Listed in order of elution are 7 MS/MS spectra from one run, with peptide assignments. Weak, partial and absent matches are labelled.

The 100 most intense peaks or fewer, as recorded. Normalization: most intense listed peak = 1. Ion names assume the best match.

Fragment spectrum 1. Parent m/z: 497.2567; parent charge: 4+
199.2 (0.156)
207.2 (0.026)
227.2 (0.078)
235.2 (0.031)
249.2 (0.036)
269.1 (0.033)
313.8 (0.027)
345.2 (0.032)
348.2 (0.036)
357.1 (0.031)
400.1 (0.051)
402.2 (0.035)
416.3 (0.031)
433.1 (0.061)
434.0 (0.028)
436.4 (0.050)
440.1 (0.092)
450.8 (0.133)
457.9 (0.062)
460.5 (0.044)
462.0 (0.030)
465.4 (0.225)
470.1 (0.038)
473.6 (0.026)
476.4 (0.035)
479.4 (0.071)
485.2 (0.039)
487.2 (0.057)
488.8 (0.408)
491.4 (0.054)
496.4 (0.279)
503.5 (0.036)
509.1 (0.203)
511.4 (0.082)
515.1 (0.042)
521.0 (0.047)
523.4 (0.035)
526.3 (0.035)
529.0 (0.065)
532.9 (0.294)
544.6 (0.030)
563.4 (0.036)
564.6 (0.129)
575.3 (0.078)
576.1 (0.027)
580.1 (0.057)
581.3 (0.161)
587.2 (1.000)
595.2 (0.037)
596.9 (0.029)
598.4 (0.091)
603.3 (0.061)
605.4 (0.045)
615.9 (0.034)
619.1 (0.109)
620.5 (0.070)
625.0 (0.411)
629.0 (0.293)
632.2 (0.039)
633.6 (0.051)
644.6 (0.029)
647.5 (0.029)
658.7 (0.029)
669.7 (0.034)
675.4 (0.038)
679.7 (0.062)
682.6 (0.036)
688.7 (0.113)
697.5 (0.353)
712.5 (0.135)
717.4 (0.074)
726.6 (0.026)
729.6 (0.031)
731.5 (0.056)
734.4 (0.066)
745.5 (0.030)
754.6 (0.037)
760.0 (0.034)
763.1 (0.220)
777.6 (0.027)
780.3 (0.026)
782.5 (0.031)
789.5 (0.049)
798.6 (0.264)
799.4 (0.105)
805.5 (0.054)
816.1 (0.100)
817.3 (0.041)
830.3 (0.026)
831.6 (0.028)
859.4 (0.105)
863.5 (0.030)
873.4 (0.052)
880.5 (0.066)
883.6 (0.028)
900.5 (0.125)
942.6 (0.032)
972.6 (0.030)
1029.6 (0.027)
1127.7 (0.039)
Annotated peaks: y16+++ (587.2), y17+++ (625.0), y13++ (697.5), y15+++ (532.9), y12++ (629.0), y15++ (798.6), b8++ or y13+++ (465.4), y14++ (763.1), y14+++ (509.1), a2 (199.2), y6 (712.5), y8++ (450.8), y11++ (564.6), y8 (900.5), y7 (799.4), y5 (598.4), y4 (511.4), b2 (227.2), y11 (1127.7), y7-NH3 (782.5)
Proposed sequence: ILYAMHEAGVTSNSAHRK at M+1
Match confidence: 0.99
Theoretical neutral mass: 1983.9949 Da
Matched intensity: 50%
Cleavages seen: 12 of 17
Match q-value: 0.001
Residues whose order the peaks leave open: A8-V10, A15-K18

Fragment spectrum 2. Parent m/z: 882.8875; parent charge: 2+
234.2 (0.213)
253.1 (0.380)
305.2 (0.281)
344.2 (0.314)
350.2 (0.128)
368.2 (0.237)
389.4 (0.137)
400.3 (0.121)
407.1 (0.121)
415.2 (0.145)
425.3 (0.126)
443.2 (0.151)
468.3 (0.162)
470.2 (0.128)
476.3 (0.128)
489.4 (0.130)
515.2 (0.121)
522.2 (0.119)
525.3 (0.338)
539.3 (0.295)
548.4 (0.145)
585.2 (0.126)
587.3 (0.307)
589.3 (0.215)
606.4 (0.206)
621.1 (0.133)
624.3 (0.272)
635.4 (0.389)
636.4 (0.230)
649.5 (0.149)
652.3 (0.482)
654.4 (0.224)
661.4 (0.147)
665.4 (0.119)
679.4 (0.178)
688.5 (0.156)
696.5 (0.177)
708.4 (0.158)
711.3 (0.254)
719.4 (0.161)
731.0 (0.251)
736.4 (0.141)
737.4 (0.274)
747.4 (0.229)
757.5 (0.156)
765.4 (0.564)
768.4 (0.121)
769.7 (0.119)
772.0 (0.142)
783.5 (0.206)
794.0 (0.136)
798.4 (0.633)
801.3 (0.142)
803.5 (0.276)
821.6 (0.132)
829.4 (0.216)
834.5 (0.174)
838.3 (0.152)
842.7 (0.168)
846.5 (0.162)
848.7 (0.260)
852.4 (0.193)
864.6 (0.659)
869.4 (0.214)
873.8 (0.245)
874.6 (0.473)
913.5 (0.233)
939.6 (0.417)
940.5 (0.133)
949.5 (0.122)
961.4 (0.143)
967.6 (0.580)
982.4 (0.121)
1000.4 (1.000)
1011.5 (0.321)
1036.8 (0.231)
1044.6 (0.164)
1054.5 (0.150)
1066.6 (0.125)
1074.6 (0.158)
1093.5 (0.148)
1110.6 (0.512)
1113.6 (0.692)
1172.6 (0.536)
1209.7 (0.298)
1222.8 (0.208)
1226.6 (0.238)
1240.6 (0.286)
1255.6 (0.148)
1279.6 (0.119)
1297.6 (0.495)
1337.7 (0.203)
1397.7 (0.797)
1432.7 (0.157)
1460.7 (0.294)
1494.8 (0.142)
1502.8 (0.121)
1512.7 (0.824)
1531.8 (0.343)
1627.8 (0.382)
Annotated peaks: y10 (1000.4), y15 (1512.7), y14 (1397.7), y11 (1113.6), y8 (798.4), b9 (967.6), b7 (765.4), b13 (1297.6), b6 (652.3), y16 (1627.8), b2 (253.1), b15 (1531.8), y5 (525.3), b5 (539.3), b14 (1460.7), b12 (1240.6), y3 (305.2), a7 (737.4), a6 (624.3), y7 (711.3), y12 (1226.6), b3 (368.2), y9 (913.5), b7-H2O (747.4), y6 (654.4), y2 (234.2), b8 (852.4), b8-H2O (834.5), y4 (468.3), a14 (1432.7), b10 (1054.5), b11-H2O (1093.5), b3-H2O (350.2), b4 (425.3), b9-H2O (949.5), b4-H2O (407.1), b5-NH3 (522.2), b13-H2O (1279.6)
Proposed sequence: HDN[+0.9840]GNIISDSGEGYASK
Match confidence: 0.99
Theoretical neutral mass: 1763.7598 Da
Matched intensity: 50%
Cleavages seen: 15 of 16
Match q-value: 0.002
Residues whose order the peaks leave open: S16-K17

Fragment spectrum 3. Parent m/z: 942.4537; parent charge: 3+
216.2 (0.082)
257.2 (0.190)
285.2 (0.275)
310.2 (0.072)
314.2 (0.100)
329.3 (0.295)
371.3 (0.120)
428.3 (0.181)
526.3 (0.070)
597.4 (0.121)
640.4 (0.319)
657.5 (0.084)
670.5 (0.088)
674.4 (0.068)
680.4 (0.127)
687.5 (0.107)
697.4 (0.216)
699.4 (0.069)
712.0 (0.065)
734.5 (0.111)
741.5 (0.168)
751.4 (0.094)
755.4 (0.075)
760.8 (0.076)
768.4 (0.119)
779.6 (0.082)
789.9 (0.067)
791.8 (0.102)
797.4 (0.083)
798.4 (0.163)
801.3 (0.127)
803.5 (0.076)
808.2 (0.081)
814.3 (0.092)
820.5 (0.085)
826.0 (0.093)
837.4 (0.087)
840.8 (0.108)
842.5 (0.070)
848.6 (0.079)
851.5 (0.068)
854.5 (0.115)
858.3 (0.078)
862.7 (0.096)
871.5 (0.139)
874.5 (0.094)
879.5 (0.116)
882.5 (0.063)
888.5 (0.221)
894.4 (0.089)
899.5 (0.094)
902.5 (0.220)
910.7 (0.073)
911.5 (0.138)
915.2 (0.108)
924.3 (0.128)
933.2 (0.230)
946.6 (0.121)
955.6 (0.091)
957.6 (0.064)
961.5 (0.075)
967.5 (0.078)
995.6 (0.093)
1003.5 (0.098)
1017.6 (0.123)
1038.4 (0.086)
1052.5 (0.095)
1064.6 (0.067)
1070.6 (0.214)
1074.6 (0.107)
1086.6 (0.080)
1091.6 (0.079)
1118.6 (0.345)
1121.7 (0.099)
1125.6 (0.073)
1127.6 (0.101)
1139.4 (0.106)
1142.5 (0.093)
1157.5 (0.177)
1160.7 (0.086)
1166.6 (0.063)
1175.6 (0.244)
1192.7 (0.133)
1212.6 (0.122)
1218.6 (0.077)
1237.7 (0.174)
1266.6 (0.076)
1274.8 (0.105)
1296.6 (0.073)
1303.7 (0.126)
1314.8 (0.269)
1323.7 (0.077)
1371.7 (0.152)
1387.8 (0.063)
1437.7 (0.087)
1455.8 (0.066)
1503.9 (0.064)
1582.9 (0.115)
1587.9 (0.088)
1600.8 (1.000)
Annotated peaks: y10 (1118.6), y6 (640.4), y3 (329.3), y12 (1314.8), y8 (888.5), y4 (428.3), y7 (741.5), y8-NH3 (871.5), y9 (1017.6), y7++ (371.3), b17++ (854.5), b3 (314.2), b7 (751.4), y17++ (894.4), y15 (1587.9), b10 or y20++ (1038.4), b8-H2O (820.5), b9 (967.5), y12-H2O (1296.6), y5-NH3 (526.3)
Proposed sequence: VVDAPPD[+57.0215]SEATVGTDPVTEFTPDVPGR
Match confidence: 0.30
Lower-ranked matches: [+57.0215]-VVDAPPDSEATVGTDPVTEFTPDVPGR (prob. 0.20); VVD[+57.0215]APPDSEATVGTDPVTEFTPDVPGR (prob. 0.20); something unlisted (prob. 0.30)
These differ only in where the modification sits.

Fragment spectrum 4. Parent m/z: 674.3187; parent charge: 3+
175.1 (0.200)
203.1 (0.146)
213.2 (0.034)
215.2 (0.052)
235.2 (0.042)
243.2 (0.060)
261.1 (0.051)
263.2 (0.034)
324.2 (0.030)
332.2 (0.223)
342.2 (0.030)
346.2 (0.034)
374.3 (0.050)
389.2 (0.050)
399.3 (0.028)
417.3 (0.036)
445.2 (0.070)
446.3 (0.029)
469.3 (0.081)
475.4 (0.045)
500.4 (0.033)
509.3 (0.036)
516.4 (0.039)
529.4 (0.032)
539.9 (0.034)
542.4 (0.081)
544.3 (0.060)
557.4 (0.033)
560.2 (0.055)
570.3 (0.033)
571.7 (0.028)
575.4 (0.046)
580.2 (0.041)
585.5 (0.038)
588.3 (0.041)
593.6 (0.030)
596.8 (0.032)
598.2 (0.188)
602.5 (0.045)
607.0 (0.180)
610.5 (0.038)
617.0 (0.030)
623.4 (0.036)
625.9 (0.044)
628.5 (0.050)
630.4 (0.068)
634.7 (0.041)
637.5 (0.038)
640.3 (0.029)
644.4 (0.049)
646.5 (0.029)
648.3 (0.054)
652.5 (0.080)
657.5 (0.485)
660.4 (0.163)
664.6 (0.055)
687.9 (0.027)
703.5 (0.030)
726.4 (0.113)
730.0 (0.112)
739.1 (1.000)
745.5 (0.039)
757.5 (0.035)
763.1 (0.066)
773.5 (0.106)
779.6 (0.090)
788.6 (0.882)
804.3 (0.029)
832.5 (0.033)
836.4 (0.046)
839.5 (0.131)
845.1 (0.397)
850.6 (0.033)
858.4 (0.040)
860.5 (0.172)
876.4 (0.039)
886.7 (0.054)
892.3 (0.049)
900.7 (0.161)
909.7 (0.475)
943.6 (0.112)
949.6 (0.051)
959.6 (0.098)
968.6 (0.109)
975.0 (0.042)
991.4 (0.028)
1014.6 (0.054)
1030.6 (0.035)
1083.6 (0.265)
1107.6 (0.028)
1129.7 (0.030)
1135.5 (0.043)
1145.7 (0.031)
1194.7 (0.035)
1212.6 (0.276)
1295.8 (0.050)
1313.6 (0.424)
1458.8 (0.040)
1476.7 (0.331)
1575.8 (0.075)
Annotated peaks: y11++ (739.1), y12++ (788.6), y10++ (657.5), y14++ (909.7), y10 (1313.6), y13++ (845.1), y11 (1476.7), y9 (1212.6), y8 (1083.6), b3 (332.2), y1 or a2 (175.1), y9++ or y14+++ (607.0), y14-H2O++ (900.7), b2 (203.1), y6 (839.5), y5 (726.4), y11-H2O++ (730.0), y7 (968.6), y12-H2O++ (779.6), y3 (469.3), y8++ (542.4), y12 (1575.8), b4 (445.2), b5 (544.3), y15++ (975.0), a4 (417.3), b4 iso1 (446.3)
Proposed sequence: AMEIVYTEDELKEYMR at M+1
Match confidence: 0.99
Theoretical neutral mass: 2018.9329 Da
Matched intensity: 65%
Cleavages seen: 12 of 15
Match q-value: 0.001
Residues whose order the peaks leave open: K12-E13, Y14-R16

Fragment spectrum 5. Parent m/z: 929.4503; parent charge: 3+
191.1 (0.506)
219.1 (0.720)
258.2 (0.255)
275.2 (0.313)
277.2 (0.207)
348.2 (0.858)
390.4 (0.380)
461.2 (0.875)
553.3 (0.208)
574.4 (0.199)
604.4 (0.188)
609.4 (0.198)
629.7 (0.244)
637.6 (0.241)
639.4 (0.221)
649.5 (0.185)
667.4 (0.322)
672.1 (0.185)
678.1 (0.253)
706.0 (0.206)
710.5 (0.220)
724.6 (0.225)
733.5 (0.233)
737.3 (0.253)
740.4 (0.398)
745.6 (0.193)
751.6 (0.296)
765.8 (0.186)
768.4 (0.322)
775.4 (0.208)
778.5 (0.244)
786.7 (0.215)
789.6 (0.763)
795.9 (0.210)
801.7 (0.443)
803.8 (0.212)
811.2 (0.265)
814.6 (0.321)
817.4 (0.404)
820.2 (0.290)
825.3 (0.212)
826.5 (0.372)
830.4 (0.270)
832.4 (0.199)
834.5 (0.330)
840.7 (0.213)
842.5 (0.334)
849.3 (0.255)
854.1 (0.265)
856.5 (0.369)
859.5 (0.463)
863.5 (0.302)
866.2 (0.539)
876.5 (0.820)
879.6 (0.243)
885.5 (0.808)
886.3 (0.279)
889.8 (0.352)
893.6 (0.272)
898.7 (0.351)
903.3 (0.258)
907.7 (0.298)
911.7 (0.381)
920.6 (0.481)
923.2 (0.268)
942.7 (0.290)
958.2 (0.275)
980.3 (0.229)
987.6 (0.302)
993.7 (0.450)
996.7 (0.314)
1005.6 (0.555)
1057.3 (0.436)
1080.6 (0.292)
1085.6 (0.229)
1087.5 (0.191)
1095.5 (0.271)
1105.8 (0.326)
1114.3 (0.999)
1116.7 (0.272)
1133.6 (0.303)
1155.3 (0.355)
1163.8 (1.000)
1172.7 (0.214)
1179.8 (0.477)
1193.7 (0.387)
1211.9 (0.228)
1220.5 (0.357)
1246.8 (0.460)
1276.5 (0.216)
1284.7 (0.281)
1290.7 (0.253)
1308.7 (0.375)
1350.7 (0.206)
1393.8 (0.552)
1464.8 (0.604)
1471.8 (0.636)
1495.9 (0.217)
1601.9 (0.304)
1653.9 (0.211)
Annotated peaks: y21++ (1163.8), y20++ (1114.3), b4 (461.2), b3 (348.2), y8 (876.5), y16++ (885.5), y7 (789.6), b2 (219.1), y13 (1464.8), y9 (1005.6), y12 or b13 (1393.8), a2 (191.1), y11 (1246.8), y14++ (801.7), y19++ (1057.3), y22++ (1220.5), y18+++ (667.4), y2 (275.2), y14 (1601.9), y10 (1133.6), y17++ (942.7), y23++ (1284.7), b8 (903.3), y2-NH3 (258.2), b15 (1653.9), y5 (574.4)
Proposed sequence: AFEIVNNDNPAHAFLQESNTVAD[+14.0157]QK
Match confidence: 0.60
Lower-ranked matches: something unlisted (prob. 0.40)

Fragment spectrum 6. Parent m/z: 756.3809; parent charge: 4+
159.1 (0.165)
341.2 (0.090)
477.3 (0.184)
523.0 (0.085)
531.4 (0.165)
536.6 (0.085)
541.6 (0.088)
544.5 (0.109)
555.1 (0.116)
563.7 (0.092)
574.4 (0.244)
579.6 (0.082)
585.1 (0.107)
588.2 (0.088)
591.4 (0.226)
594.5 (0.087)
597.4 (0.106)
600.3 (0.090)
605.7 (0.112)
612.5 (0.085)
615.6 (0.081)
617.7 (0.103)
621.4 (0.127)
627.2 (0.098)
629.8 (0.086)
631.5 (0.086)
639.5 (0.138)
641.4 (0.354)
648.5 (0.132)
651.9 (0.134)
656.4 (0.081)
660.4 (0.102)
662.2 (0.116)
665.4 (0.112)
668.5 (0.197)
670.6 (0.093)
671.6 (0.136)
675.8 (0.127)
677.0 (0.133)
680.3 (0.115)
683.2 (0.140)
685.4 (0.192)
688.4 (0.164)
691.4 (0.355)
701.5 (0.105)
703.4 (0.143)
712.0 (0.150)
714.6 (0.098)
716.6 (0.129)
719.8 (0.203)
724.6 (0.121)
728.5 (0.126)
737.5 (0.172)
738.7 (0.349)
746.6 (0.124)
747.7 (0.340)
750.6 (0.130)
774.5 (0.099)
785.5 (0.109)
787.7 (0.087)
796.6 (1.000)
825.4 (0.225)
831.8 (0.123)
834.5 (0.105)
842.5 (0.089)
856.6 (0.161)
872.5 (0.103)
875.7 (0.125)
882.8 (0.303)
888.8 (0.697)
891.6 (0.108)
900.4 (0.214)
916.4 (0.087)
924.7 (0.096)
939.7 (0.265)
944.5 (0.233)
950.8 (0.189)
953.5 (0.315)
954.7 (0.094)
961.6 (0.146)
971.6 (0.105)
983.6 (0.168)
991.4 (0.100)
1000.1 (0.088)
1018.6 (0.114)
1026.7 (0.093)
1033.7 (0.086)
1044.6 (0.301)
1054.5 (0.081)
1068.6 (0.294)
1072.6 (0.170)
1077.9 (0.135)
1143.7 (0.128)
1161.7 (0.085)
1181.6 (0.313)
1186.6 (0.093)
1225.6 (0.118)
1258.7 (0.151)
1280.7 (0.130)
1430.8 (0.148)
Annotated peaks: y15++ (796.6), y25+++ (888.8), y13++ (691.4), y14++ (747.7), y9 (953.5), y11 (1181.6), y17++ (882.8), b9 (1044.6), y10 (1068.6), y5 (574.4), y7 (825.4), y4 or y9++ (477.3), Imm-W (159.1), y6 (688.4), b11 (1258.7), b13 (1430.8), y12 (1280.7), b10 (1143.7), y9 iso1 (954.7), b9++ (523.0)
Proposed sequence: ATWPGRFEVVDTAPLTVLDGAHNPAAC[+57.0215]R at M+1
Match confidence: 0.99
Theoretical neutral mass: 3020.4927 Da
Matched intensity: 36%
Cleavages seen: 14 of 27
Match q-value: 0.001
Residues whose order the peaks leave open: A1-W3, P4-V9, T12-A13, G20-A21, P24-R28

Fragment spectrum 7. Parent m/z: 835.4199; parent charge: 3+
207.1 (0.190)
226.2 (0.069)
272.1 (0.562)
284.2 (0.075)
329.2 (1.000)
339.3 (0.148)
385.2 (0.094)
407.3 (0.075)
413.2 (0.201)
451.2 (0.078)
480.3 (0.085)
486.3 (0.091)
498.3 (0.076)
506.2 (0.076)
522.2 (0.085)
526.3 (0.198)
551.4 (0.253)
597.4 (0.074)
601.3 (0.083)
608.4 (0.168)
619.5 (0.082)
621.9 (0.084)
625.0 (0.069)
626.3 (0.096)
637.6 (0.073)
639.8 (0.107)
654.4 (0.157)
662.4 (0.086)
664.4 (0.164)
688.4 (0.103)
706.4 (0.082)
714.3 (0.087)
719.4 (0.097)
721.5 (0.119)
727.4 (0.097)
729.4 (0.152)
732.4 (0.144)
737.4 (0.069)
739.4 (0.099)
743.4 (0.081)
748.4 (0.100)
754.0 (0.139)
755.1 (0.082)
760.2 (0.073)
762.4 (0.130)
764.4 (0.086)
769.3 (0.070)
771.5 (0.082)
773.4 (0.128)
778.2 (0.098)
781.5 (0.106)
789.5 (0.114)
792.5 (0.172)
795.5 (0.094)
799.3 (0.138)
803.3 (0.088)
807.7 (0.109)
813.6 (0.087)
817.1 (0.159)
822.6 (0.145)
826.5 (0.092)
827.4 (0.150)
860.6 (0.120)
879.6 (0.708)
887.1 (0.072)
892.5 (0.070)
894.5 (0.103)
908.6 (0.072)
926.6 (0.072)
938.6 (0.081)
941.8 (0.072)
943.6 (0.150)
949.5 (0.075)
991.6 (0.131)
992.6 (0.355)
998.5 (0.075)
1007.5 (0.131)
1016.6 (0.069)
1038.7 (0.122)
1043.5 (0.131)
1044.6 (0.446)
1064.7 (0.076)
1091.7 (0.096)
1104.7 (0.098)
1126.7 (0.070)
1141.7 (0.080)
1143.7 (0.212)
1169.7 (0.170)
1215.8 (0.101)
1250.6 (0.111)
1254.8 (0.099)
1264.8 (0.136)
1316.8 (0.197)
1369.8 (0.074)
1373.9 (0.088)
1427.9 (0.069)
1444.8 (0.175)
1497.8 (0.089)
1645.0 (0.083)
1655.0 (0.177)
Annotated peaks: y7 (879.6), y2 (272.1), y8 (992.6), a2 (207.1), y5 (654.4), y16++ (943.6), b7 (732.4), b9 (1007.5), b12 (1250.6), y10 (1254.8), y9 (1091.7), y13 (1497.8), b15++ (813.6), b7-H2O (714.3), b5 (522.2), b6-H2O (601.3), y14 (1645.0), b10 (1064.7), b4 (407.3), y11 (1369.8), y15++ (887.1), y20-H2O++ (1126.7)
Proposed sequence: AYGDDPLQFGADYVIPKPLD[+57.0215]PR
Match confidence: 0.65
Lower-ranked matches: something unlisted (prob. 0.35)

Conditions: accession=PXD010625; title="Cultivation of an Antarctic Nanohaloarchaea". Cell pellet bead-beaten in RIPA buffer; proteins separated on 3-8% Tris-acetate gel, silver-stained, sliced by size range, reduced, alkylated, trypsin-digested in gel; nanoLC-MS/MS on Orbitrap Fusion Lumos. The digesting enzyme was trypsin. Instrument for these spectra: Orbitrap Fusion Lumos. Fragment m/z values are accurate only to about 0.5.